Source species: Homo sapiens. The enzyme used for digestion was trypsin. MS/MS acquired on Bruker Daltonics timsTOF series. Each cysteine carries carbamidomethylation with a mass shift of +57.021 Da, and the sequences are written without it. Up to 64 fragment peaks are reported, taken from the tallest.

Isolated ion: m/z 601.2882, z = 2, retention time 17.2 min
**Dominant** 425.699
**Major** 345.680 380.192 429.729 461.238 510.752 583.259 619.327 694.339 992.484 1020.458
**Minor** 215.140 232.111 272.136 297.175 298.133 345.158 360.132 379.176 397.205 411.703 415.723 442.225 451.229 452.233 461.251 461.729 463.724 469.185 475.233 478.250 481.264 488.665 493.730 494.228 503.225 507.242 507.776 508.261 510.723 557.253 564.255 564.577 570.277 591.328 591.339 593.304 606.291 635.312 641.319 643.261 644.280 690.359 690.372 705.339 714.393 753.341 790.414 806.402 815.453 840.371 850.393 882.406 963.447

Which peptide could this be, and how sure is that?
RDPHLACVAY (99%)

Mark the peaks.
425.699: b7(2+)
619.327: b5
510.752: b9(2+)
583.259: y5
345.680: b6(2+)
475.233: b8(2+)
690.372: b6
850.393: b7
591.328: a5
272.136: b2
345.158: internal-LAC

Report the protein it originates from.
Clathrin heavy chain 2 (CLTCL1, P53675), residues 912 to 921 (other genes whose proteins hold it: 1).

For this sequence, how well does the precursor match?
The calculated value is m/z 601.2928, and the resulting error is -7.6 ppm.

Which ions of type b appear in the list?
b2, b5, b6, b7, b8 and b9.